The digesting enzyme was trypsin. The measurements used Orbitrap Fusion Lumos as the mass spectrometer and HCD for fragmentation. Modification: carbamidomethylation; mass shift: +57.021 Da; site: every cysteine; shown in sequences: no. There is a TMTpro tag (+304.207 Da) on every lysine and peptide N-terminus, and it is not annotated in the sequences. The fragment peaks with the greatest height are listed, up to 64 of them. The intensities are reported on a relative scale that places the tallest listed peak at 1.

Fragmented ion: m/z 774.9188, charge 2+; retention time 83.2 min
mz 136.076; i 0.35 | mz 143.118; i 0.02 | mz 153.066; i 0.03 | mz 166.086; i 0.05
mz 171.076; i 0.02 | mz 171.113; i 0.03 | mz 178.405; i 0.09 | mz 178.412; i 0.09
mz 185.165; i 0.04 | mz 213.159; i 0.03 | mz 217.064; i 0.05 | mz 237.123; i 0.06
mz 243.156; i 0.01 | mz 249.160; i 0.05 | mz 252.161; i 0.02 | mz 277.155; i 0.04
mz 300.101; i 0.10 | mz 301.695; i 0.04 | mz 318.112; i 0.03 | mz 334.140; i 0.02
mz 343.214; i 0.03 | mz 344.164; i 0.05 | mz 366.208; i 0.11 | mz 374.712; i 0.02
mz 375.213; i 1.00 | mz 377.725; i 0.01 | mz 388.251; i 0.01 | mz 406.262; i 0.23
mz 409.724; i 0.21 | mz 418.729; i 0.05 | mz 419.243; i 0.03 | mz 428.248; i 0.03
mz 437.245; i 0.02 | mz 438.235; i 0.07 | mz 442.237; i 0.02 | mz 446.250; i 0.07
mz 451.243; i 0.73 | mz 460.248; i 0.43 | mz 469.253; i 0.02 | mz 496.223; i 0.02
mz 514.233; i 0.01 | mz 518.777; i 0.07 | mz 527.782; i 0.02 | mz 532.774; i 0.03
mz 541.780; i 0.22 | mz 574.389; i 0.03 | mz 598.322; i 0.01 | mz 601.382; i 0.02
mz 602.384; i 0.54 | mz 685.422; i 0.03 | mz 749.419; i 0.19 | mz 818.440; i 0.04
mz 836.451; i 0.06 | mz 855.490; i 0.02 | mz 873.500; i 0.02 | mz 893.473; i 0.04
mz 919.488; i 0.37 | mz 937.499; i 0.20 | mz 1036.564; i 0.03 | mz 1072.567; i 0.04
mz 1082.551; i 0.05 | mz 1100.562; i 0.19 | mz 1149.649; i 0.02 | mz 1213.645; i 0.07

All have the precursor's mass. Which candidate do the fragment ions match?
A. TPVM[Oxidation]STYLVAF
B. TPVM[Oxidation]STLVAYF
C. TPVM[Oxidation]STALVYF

Choice A, TPVM[Oxidation]STYLVAF.

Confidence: 0.99
Peak assignments: y1+ (166.086), y2+ (237.123), b1+ (406.262), b3+ (602.384), b4+ (749.419), b5+ (836.451), b6+ (937.499), b7+ (1100.562), b8+ (1213.645), b4-CH4SO+ (685.422), b5-H2O+ (818.440), b6-CH4SO+ (873.500), b6-H2O+ (919.488), b7-CH4SO+ (1036.564), b7-H2O+ (1082.551), b8-CH4SO+ (1149.649), a3+ (574.389), a7+ (1072.567), internal PVM[Oxidation] (344.164), imm(Y) (136.076)